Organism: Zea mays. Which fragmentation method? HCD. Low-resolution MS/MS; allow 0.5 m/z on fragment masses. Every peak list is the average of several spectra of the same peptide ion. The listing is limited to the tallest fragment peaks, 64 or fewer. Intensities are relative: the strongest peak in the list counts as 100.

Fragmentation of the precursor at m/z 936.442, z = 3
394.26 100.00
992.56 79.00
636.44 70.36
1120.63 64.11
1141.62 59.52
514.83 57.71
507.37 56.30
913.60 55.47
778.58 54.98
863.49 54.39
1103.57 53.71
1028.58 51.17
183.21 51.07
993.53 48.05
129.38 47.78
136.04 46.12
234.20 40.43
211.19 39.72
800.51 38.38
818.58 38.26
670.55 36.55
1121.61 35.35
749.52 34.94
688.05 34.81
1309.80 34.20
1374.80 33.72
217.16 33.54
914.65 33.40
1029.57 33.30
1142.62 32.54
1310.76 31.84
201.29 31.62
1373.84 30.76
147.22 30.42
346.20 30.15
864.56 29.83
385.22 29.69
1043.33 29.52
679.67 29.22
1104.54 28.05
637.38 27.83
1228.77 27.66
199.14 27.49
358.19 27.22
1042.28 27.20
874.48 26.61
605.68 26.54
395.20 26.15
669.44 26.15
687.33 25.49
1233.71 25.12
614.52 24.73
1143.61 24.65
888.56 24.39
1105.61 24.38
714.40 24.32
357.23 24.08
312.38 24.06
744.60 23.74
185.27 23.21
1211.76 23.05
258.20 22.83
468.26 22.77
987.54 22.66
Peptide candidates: {"PLFSSHMIDLSEESLQEN[Deamidated]IEIC[Carbamidomethyl]SK": "65%", "PLFSSHMIDLSEESLQ[Deamidated]ENIEIC[Carbamidomethyl]SK": "30%"}
Positional isomers that this scan does not fully resolve.
Peak annotations, assuming the first: {"147.22": "y_1", "234.20": "y_2", "394.26": "y_3", "507.37": "y_4", "636.44": "y_5", "749.52": "y_6", "993.53": "y_8", "1121.61": "y_9", "211.19": "b_2", "358.19": "b_3", "669.44": "b_6", "800.51": "b_7", "913.60": "b_8", "1028.58": "b_9", "514.83": "b_9²⁺", "1141.62": "b_10", "1228.77": "b_11", "679.67": "b_12²⁺", "670.55": "b_12-H2O²⁺", "778.58": "b_14-H2O²⁺", "183.21": "a_2", "395.20": "y_3 13C", "637.38": "y_5 13C", "914.65": "b_8 13C", "1029.57": "b_9 13C", "1142.62": "b_10 13C"}